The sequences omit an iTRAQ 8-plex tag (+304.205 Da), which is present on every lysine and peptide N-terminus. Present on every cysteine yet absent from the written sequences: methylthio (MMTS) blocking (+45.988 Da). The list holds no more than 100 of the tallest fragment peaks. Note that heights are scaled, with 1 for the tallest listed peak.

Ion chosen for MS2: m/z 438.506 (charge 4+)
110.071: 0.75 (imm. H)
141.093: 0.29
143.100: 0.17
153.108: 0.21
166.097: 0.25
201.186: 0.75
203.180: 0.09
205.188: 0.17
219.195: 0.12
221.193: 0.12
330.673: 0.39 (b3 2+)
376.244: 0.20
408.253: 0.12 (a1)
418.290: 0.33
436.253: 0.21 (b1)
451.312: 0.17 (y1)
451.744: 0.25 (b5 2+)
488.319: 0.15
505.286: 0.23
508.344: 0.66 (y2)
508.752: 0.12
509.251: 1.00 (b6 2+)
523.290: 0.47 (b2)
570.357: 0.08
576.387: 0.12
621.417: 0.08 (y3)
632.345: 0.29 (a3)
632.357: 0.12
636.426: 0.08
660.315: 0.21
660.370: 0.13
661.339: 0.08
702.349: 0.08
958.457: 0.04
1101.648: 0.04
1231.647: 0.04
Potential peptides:
* MSHLEDILGK - near certain, 99%
Molecular formula: C63[13C]14H131N19[15N]2O22S | Calculated mass: 1749.9909 Da | Matched intensity: 51% | Bond coverage: 8 of 9 | Observed mass: 1749.995 Da | Order taken from the database: L4-E5

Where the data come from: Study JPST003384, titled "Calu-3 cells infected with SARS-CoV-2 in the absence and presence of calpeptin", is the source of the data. Sampled organism(s): Homo sapiens. Sample conditions: strain: Calu-3; material: cells. Digestion enzyme: trypsin. Spectrometer: TripleTOF 5600.